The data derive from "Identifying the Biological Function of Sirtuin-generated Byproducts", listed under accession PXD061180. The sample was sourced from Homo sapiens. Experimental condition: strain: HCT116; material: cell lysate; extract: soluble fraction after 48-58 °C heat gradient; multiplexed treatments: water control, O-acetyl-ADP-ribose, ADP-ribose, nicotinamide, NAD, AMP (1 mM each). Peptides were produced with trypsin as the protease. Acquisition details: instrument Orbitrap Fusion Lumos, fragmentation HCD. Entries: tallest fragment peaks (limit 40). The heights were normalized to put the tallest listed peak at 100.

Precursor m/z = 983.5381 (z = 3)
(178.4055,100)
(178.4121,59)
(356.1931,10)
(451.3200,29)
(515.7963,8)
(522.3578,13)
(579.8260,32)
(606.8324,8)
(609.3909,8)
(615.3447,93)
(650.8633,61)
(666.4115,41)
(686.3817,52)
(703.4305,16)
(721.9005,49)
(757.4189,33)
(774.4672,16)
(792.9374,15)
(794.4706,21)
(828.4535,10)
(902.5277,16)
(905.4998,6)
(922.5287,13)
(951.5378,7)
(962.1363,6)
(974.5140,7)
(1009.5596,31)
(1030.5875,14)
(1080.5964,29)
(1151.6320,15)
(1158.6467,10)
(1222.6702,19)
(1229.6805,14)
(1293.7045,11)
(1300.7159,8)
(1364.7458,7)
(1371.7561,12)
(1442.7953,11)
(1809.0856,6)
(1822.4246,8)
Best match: [TMTpro]-DK[Acetyl]LAQQQAAAAAAAAAAASQQGSAK[TMTpro], 0.75
Measured neutral mass: 2947.592 Da
Ion assignments: 451.3200 = y1, 515.7963 = b6²⁺, 522.3578 = y2, 579.8260 = b7²⁺, 606.8324 = b8-NH3²⁺, 609.3909 = y3, 615.3447 = b8²⁺, 650.8633 = b9²⁺, 666.4115 = y4, 686.3817 = b10²⁺, 703.4305 = b3, 721.9005 = b11²⁺, 757.4189 = b12²⁺, 774.4672 = b4, 792.9374 = b13²⁺, 794.4706 = y5, 828.4535 = b14²⁺, 902.5277 = b5, 905.4998 = y6-NH3, 922.5287 = y6, 1009.5596 = y7, 1030.5875 = b6, 1080.5964 = y8, 1151.6320 = y9, 1158.6467 = b7, 1222.6702 = y10, 1229.6805 = b8, 1293.7045 = y11, 1300.7159 = b9, 1364.7458 = y12, 1371.7561 = b10, 1442.7953 = b11